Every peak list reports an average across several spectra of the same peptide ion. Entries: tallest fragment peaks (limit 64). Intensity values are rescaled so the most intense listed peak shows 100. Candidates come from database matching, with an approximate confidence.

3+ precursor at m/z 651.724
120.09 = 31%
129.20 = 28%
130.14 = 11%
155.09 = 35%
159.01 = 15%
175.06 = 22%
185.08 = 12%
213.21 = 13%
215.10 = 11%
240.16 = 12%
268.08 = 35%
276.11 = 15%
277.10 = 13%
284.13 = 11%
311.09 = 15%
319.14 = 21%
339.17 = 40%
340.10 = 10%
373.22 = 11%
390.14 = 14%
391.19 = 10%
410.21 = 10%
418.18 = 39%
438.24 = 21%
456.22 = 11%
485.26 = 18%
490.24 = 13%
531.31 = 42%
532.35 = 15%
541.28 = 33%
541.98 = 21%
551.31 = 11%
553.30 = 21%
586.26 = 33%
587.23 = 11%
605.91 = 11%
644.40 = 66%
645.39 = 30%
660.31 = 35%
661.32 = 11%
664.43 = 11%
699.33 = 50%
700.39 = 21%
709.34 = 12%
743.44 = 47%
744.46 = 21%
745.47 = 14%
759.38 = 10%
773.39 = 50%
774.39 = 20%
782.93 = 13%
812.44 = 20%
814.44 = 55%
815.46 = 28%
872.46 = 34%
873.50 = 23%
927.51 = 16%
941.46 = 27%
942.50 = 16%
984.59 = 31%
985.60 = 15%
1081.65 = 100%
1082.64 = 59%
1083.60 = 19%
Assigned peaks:
- 175.06: y1 +R
- 319.14: y3 +GS
- 418.18: y4 +V
- 531.31: y5 +L
- 644.40: y6 +I
- 743.44: y7 +V
- 814.44: y8 +A
- 927.51: y9 +L
- 984.59: y10 +G
- 1081.65: y11 +P
- 541.28: y11^2
- 276.11: b2 +M(ox)K
- 490.24: b4 +DV
- 660.31: b6 +IG
- 773.39: b7 +I
- 872.46: b8 +V
- 485.26: b9^2 +P
- 605.91: b12^2 +GLA
- 373.22: b3-18
- 586.26: b5-17
- 120.09: a1
- 532.35: y5 isotope
- 587.23: b5-17 isotope
- 645.39: y6 isotope
- 661.32: b6 isotope
- 744.46: y7 isotope
- 774.39: b7 isotope
- 815.46: y8 isotope
- 873.50: b8 isotope
- 985.60: y10 isotope
- 1082.64: y11 isotope
Likeliest peptide: M(ox)KDVIGIVPGLAVILVGSR
Estimated probability: 0.99
Mods: oxidation on M1
Formula: C88H157N23O24S
Calculated mass: 1952.1493 Da
Backbone bonds with an ion: 14 of 18
Stretches of unproven order: M1-K2, D3-V4, I5-G6, G17-S18

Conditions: The sample comes from Zea mays. Fragmentation | HCD. Fragment masses are of low resolution, good to about 0.5 m/z.